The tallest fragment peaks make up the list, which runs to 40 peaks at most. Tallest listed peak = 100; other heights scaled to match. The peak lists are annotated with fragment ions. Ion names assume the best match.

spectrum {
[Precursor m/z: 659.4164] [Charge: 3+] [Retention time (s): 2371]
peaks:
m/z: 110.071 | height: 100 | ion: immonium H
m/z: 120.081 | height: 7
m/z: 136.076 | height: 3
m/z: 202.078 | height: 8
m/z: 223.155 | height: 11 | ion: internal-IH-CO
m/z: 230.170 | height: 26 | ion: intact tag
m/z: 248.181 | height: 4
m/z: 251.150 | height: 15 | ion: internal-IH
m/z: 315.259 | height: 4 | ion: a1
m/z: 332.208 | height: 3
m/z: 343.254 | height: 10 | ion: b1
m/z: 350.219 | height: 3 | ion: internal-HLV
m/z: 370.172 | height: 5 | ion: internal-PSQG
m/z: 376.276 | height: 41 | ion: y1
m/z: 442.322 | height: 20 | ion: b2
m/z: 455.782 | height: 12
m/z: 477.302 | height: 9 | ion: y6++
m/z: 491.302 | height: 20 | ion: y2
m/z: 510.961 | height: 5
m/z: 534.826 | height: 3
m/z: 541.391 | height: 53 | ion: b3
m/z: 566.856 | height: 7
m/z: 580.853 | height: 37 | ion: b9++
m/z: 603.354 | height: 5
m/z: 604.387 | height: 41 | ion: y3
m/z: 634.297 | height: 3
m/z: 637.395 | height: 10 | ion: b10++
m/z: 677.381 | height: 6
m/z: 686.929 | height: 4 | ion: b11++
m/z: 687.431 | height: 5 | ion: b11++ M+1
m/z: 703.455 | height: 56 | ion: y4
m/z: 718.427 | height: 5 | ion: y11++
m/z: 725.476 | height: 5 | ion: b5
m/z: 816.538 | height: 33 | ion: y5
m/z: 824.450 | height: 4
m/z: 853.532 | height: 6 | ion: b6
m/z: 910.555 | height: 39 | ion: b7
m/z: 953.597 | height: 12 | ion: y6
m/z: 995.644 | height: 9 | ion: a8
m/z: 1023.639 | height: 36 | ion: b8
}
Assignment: (tmt)-LVVPSQGIHLVLDK(tmt) (0.99)
Modifications: a TMT 6/10/11-plex tag on the N-terminus and a TMT 6/10/11-plex tag on K14; Intensity explained: 90%; Neutral mass: 1975.227 Da; Order not shown by the fragments: P4-S5

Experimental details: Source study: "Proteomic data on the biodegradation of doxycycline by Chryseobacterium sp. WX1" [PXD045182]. Sample: Chryseobacterium sp. P567. Conditions of this sample: strain: WX1; material: cells; time: 24 h; medium: doxycycline degradation medium. Proteins were proteolysed with trypsin. MS instrument: Orbitrap Exploris 480 | fragmentation: HCD.